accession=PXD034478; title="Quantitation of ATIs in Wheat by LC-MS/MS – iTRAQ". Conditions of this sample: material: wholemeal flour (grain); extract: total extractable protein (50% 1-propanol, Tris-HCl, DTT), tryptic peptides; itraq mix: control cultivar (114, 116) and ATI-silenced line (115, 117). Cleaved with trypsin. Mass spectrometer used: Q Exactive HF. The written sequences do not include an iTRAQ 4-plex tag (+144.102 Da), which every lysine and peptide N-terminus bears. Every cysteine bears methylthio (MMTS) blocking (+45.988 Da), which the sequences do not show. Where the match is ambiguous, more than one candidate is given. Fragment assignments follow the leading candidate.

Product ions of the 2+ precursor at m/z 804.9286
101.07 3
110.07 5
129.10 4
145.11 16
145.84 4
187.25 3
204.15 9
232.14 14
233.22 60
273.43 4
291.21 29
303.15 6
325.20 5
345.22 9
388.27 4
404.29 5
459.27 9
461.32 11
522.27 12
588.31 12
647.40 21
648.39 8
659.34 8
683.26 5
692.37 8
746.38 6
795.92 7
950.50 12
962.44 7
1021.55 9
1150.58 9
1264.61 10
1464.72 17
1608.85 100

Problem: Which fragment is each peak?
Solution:
- 291.21: y1
- 404.29: y2
- 461.32: y3
- 647.40: y4
- 950.50: y7
- 1021.55: y8
- 1150.58: y9
- 1264.61: y10
- 232.14: b1
- 345.22: b2
- 459.27: b3
- 588.31: b4
- 659.34: b5
- 746.38: b6
- 962.44: b8
- 204.15: a1
- 795.92: precursor-H2O^2+
- 145.11: whole tag

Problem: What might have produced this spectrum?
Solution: SINEASTDWGLK [0.99]

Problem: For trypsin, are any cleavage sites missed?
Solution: No site was missed.

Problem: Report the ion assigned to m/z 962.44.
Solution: Peak at m/z 962.44, assigned b8: the first 8 residues (SINEASTD), charge 1+.